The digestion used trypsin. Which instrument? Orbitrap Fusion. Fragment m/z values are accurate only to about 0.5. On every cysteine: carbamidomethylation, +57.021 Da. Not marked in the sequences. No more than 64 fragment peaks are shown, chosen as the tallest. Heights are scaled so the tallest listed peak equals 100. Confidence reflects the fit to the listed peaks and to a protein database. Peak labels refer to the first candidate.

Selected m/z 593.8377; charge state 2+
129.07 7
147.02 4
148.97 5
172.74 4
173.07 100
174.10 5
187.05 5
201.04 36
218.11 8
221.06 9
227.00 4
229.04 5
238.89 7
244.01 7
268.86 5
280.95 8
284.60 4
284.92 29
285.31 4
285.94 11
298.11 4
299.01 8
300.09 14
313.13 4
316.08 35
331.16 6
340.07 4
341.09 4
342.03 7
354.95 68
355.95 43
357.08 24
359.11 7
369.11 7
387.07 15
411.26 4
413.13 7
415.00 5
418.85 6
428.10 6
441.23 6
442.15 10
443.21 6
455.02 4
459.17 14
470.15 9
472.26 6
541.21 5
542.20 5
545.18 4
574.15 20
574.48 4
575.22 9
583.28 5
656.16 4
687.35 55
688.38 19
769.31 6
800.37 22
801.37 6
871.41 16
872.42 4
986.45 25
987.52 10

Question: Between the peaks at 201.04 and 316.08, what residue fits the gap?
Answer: The gap is 115.04, which matches aspartate (D), residue mass 115.03.

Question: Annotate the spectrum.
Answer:
y1 +K	147.02
y2 +A	218.11
y3 +L	331.16
y4 +Q	459.17
y5 +D	574.15
y6 +I	687.35
y7 +I	800.37
y8 +A	871.41
y9 +D	986.45
b2 +SL	201.04
b3 +D	316.08
b4 +A	387.07
y1-H2O	129.07
y3-H2O	313.13
y4-H2O	441.23
y4-NH3	442.15
b3-H2O	298.11
b4-H2O	369.11
a2	173.07
a4	359.11
y6 iso1	688.38
y7 iso1	801.37
y8 iso1	872.42
y9 iso1	987.52

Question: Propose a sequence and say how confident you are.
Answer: {"SLDAIIDQLAK": "99%"}

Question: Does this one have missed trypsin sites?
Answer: Zero missed sites.